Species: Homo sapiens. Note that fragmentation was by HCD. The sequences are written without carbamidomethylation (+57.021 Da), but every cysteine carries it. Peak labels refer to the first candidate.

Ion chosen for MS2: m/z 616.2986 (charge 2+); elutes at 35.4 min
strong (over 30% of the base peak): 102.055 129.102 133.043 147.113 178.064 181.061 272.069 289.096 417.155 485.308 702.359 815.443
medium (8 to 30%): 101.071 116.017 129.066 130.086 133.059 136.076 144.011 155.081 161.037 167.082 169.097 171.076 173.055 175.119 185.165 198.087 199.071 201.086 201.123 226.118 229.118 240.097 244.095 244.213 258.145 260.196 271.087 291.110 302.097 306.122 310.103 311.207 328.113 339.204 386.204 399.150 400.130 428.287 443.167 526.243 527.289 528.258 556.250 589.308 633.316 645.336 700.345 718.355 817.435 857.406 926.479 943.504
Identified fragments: immonium Q = 101.071 | y1-H2O = 129.102 | y1-NH3 = 130.086 | a1 = 133.043 | y1 = 147.113 | internal-GP = 155.081 | internal-PA = 169.097 | internal-GPA = 226.118 | y2 = 260.196 | b2-H2O = 271.087 | b2-NH3 = 272.069 | b2 = 289.096 | internal-GPAL = 339.204 | b3-NH3 = 400.130 | b3 = 417.155 | y4 = 428.287 | y5 = 485.308 | y6 = 645.336 | y7 = 702.359 | y8 = 815.443 | y9-NH3 = 926.479 | y9 = 943.504
First choice: CQQLGCGPALK
P(correct): 0.99
Calculated mass: 1230.5849 Da | Source protein: Scavenger receptor cysteine-rich type 1 protein M130 (CD163, Q86VB7) | Position in protein: 967-977 | Stretches of unproven order: C1-Q2, P8-A9